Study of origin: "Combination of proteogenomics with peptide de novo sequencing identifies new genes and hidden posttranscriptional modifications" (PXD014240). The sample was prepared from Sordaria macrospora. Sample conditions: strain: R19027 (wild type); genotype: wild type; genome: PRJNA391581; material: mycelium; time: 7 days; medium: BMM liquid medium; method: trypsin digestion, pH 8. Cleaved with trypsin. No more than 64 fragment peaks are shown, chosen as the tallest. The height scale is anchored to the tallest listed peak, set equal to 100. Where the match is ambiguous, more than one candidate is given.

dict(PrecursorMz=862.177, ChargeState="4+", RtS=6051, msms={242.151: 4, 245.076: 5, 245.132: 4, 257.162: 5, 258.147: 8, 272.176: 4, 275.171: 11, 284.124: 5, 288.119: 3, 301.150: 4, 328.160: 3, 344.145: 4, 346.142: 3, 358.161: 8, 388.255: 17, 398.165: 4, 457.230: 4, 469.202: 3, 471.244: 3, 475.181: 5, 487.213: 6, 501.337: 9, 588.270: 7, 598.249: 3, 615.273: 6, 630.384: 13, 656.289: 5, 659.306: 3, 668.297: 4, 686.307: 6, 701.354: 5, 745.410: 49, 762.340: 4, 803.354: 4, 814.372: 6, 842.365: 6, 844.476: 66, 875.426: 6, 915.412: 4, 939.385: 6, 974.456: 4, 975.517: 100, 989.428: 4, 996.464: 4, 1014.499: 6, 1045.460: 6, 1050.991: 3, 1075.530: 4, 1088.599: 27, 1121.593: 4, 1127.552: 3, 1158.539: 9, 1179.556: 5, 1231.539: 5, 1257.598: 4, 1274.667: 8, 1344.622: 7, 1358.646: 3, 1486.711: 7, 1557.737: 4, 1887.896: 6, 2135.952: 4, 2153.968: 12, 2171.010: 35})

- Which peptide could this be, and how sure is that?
  GETQAQAQTVLNQFKEDPDAWLMVDEILQK
Confidence: very strong
Not ruled out: none

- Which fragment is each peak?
  242.15 int. LQ, 245.08 int. ED, 245.13 int. LM, 257.16 y2-H2O, 258.15 y2-NH3, 275.17 y2, 284.12 int. PDA, 288.12 b3, 301.15 int. TQA, 328.16 int. QAQ, 344.15 int. VDE, 346.14 int. MVD, 358.16 int. DEI, 388.26 y3, 398.17 b4-H2O, 457.23 int. VDEI, 469.20 b5-H2O, 471.24 int. DEIL, 487.21 b5, 501.34 y4, 598.25 b6-NH3, 615.27 b6, 630.38 y5, 668.30 b7-H2O, 686.31 b7, 745.41 y6, 814.37 b8, 844.48 y7, 915.41 b9, 975.52 y8, 996.46 b10-H2O, 1014.50 b10, 1050.99 b19^2+, 1088.60 y9, 1127.55 b11, 1179.56 b21^2+, 1274.67 y10

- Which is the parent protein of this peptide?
  Importin N-terminal domain-containing protein (SMACR_02502, A0A8S8ZG42), residues 20 to 49.

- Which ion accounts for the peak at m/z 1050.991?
  m/z 1050.991 is b19^2+: the first 19 residues (GETQAQAQTVLNQFKEDPD), charge 2+.